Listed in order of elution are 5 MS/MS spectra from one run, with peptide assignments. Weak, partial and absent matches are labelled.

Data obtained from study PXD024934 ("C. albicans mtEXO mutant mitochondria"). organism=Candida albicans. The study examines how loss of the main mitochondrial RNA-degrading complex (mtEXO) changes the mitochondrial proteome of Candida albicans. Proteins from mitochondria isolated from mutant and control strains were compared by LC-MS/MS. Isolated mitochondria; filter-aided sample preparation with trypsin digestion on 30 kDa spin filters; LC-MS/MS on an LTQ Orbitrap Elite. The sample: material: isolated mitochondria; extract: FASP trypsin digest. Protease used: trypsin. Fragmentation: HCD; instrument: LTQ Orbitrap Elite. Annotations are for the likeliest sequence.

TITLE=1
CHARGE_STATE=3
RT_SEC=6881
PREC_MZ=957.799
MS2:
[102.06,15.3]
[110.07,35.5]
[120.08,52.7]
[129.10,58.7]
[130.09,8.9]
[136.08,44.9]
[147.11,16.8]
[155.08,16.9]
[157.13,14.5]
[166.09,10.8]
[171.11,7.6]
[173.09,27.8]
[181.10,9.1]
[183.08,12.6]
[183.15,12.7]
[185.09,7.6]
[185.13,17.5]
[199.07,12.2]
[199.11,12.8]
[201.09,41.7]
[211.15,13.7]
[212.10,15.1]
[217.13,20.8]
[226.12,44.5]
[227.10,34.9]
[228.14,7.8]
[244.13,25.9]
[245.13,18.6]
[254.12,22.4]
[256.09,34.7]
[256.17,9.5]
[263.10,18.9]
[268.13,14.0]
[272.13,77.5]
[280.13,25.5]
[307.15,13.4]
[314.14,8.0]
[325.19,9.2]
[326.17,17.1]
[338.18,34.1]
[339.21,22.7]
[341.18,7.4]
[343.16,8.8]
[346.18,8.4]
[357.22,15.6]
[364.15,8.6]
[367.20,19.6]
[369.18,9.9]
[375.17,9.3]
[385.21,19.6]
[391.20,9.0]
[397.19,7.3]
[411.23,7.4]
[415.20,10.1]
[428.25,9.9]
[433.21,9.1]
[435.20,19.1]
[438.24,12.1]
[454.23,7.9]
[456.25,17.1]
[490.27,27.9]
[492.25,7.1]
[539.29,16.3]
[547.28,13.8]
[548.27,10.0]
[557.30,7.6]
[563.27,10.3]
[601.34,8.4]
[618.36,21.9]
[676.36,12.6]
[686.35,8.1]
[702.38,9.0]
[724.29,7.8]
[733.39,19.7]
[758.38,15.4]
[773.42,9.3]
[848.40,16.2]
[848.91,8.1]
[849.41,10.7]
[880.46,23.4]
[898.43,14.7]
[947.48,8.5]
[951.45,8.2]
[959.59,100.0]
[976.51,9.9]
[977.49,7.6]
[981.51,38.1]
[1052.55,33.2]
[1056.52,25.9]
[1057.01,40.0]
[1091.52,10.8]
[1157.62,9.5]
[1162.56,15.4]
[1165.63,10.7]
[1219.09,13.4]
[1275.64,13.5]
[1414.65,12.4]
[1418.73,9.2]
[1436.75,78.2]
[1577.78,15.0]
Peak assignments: y1 +K at 147.11; y2 +C[Carbamidomethyl] at 307.15; y8 at 848.40; y10 +DK at 1091.52; y11 +A at 1162.56; y12 +L at 1275.64; y19²⁺ at 1056.52; y22²⁺ +PEV at 1219.09; b2 +FP at 245.13; b3 +T at 346.18; b4 +S at 433.21; b7 +PEV at 758.38; y1-H2O at 129.10; y1-NH3 at 130.09; y13-NH3²⁺ at 686.35; b4-H2O at 415.20; a2 at 217.13; prec-NH3³⁺ at 951.45; immonium E at 102.06; immonium F at 120.08; immonium Y at 136.08; y19²⁺ M+1 at 1057.01
Candidates, best first:
- FPTSPEVPNYYGEILADKGDIQGAC[Carbamidomethyl]K isolated at M+2 - likely
- FPTSPEVPN[Deamidated]YYGEILADKGDIQGAC[Carbamidomethyl]K isolated at M+1 - unlikely
Either deamidation, or the instrument picked a heavier isotope.
Taxon: Candida albicans

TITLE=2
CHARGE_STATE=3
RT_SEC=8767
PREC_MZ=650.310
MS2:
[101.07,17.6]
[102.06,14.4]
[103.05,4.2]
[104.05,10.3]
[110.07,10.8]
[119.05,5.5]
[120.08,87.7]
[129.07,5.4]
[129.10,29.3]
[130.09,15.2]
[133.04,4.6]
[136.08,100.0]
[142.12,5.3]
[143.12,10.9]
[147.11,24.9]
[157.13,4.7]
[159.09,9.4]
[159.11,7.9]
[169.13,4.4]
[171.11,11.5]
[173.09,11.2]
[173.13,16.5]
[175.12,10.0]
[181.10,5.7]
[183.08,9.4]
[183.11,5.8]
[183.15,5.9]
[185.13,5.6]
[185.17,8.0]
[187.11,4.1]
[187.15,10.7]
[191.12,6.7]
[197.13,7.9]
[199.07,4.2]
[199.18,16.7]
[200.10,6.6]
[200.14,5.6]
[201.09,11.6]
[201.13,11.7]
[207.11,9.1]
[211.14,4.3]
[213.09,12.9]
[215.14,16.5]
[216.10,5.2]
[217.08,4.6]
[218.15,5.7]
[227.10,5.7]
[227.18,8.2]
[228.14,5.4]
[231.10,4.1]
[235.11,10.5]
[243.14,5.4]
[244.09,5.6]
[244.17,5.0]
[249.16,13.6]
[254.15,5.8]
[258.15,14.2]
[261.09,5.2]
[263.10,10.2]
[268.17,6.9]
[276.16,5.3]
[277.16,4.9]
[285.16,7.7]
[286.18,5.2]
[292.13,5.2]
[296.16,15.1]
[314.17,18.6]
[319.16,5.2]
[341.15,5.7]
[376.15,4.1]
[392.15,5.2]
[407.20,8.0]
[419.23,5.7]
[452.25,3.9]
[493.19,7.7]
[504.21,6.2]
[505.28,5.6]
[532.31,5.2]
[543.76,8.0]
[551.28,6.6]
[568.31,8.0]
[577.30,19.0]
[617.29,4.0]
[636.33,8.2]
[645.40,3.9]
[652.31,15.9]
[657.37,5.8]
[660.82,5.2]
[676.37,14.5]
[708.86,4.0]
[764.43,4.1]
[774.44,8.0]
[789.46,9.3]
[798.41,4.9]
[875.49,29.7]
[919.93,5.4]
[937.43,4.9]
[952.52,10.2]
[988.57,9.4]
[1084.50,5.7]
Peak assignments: y1 +K at 147.11; y2 +E at 276.16; y3 +M at 407.20; y5 +GL at 577.30; y6 +V at 676.37; y7 +L at 789.46; y8 +Y at 952.52; b2 +FD at 263.10; b3 +E at 392.15; b4 +T at 493.19; y1-H2O at 129.10; y1-NH3 at 130.09; y2-H2O at 258.15; a2 at 235.11; internal PDY at 376.15; internal PDYQ at 504.21; immonium Q at 101.07; immonium E at 102.06; immonium M at 104.05; immonium F at 120.08; immonium Y at 136.08
Candidates, best first:
- FDETPDYQYLVGLMEK isolated at M+1 - confident
Elemental formula: C89H130N18O29S; Monoisotopic mass: 1946.8972 Da; Explained intensity: 41%; Taxon: Candida albicans

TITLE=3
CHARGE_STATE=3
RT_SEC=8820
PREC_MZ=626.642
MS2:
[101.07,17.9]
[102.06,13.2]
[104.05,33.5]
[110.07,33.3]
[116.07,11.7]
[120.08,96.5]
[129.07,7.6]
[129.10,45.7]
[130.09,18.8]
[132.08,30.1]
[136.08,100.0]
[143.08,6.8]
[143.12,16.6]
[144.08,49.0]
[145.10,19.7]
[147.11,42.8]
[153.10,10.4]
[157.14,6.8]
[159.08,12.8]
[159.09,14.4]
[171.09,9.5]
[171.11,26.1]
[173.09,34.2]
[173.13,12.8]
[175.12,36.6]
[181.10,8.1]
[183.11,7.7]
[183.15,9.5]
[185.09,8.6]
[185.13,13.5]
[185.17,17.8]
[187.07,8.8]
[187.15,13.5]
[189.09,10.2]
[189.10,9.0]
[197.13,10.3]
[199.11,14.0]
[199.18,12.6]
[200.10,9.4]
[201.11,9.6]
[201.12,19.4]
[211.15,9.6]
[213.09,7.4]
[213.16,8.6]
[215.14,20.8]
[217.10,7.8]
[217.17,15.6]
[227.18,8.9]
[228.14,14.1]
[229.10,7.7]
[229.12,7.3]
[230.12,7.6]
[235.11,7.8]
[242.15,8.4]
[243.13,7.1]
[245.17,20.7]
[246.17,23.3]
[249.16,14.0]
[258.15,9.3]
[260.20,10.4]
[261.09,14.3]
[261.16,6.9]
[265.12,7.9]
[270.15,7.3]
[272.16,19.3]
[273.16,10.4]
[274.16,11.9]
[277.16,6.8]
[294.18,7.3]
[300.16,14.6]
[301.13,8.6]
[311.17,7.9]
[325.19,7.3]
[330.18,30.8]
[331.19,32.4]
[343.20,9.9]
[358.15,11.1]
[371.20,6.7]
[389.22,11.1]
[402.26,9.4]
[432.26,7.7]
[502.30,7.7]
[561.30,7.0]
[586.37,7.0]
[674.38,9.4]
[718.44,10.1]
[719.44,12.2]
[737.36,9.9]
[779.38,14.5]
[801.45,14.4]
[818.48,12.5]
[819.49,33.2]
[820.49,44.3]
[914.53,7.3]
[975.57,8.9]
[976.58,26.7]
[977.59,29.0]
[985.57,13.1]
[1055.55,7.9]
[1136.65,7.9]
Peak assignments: y1 +K at 147.11; y2 +F at 294.18; y3²⁺ +A at 183.11; y6 +YHN at 779.38; b2 +TP at 199.11; y1-H2O at 129.10; y1-NH3 at 130.09; y2-NH3 at 277.16; b2-H2O at 181.10; a2 at 171.11; internal PME at 358.15; immonium E at 102.06; immonium M at 104.05; immonium H at 110.07; immonium F at 120.08; immonium Y at 136.08
Candidates, best first:
- TPMEYLYTVYHNAFK isolated at M+1 - possible

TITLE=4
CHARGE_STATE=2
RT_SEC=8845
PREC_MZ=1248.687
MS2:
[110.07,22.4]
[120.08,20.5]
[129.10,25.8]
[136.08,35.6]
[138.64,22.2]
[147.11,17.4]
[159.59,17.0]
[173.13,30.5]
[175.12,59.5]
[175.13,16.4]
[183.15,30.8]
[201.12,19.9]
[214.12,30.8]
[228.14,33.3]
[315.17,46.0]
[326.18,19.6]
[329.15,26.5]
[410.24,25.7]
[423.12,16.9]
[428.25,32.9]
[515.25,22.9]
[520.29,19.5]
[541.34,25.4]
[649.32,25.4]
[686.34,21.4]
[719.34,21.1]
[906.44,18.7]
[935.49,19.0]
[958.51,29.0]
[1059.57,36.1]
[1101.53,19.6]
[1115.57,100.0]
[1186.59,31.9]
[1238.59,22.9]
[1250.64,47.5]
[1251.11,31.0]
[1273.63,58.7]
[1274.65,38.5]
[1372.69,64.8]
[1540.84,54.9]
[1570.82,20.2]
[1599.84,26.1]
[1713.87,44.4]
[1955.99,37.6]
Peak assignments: y1 +R at 175.12; y6 at 719.34; y9 +PLW at 1115.57; y10 +A at 1186.59; y11 +S at 1273.63; y12 +V at 1372.69; y14 +NI at 1599.84; y15 +N at 1713.87; b2 +SL at 201.12; b3 +N at 315.17; b4 +I at 428.25; b5 +L at 541.34; b4-H2O at 410.24; a2 at 173.13; internal LN at 228.14
Candidates, best first:
- SLNILLQNNIVSAPLWNNQTSR isolated at M+1 - likely
- SLNILLQ[Deamidated]NNIVSAPLWNNQTSR - unlikely
Either deamidation, or the instrument picked a heavier isotope.
Taxon: Candida albicans

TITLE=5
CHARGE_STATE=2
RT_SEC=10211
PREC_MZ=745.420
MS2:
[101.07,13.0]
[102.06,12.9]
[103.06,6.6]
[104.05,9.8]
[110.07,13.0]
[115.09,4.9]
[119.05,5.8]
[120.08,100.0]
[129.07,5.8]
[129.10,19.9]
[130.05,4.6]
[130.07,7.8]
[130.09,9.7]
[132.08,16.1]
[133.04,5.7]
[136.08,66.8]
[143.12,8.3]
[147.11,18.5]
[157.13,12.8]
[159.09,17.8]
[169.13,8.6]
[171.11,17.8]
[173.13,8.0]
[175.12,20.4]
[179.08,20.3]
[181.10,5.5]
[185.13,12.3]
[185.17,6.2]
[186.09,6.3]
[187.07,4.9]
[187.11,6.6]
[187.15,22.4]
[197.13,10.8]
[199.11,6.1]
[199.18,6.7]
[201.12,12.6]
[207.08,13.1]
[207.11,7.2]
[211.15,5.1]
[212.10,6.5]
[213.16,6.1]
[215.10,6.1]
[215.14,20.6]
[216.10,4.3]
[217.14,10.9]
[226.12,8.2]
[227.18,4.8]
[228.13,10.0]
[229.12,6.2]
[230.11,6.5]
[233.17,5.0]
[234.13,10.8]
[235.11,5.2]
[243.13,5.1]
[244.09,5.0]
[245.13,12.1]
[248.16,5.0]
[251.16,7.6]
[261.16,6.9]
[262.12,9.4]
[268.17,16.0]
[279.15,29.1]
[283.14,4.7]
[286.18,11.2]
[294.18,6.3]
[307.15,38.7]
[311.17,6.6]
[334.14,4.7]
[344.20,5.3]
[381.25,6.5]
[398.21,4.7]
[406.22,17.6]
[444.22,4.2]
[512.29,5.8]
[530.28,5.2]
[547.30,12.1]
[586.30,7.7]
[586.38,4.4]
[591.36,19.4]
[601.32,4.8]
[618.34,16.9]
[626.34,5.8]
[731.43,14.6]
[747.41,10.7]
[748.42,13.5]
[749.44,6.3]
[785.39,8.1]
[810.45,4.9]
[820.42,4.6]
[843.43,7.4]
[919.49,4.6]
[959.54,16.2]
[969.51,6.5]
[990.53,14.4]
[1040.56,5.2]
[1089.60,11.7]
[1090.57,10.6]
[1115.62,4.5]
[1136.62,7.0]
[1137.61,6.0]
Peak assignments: y1 +R at 175.12; y4 +PQF at 547.30; y5 +A at 618.34; y6 +I at 731.43; y8 +DL at 959.54; y9 +M at 1090.57; b2 +AL at 185.13; b3 +T at 286.18; y4-NH3 at 530.28; y5-NH3 at 601.32; b3-H2O at 268.17; b4-H2O at 381.25; b5-H2O at 512.29; a2 at 157.13; immonium Q at 101.07; immonium M at 104.05; immonium F at 120.08
Candidates, best first:
- ALTLMDLIAPQFR isolated at M+1 - confident
Elemental formula: C68H113N17O18S; Monoisotopic mass: 1487.8170 Da; Explained intensity: 26%; Taxon: Candida albicans